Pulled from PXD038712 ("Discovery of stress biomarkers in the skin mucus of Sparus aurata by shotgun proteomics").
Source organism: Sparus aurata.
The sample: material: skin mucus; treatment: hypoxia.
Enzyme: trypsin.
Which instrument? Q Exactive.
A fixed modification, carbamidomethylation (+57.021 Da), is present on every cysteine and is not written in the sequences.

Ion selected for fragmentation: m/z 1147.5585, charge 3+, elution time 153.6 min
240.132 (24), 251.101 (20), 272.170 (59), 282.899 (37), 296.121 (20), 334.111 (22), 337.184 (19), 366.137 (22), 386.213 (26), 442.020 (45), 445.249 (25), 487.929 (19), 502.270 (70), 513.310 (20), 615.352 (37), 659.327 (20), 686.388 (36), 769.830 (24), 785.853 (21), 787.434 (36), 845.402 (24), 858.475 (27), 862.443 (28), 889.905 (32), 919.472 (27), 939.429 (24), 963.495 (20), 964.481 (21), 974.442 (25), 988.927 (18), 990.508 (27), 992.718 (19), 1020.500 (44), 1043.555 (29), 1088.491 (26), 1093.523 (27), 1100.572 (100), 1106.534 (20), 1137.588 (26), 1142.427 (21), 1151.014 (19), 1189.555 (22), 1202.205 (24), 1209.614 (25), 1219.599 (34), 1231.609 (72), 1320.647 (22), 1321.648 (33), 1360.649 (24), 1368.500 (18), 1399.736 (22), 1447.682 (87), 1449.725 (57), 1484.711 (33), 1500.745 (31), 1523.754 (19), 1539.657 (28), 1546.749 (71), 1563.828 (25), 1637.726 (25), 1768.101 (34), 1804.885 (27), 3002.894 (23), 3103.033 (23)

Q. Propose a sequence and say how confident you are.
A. FFGGHLWEQSEGYVGTVVSEMGGQATALGGGVGR, highly likely, 90%

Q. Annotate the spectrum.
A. 445.249 -> y5 | 502.270 -> y6 | 615.352 -> y7 | 686.388 -> y8 | 787.434 -> y9 | 858.475 -> y10 | 1043.555 -> y12 | 1100.572 -> y13 | 1231.609 -> y14 | 1360.649 -> y15 | 1447.682 -> y16 | 1546.749 -> y17 | 659.327 -> b6 | 845.402 -> b7 | 974.442 -> b8 | 769.830 -> b13(2+) | 1637.726 -> b14 | 939.429 -> b17-17(2+)

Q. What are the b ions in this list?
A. b6, b7, b8, b13 and b14.

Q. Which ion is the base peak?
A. m/z 1100.572 corresponds to y13, i.e. the last 13 residues (GGQATALGGGVGR), charge 1+.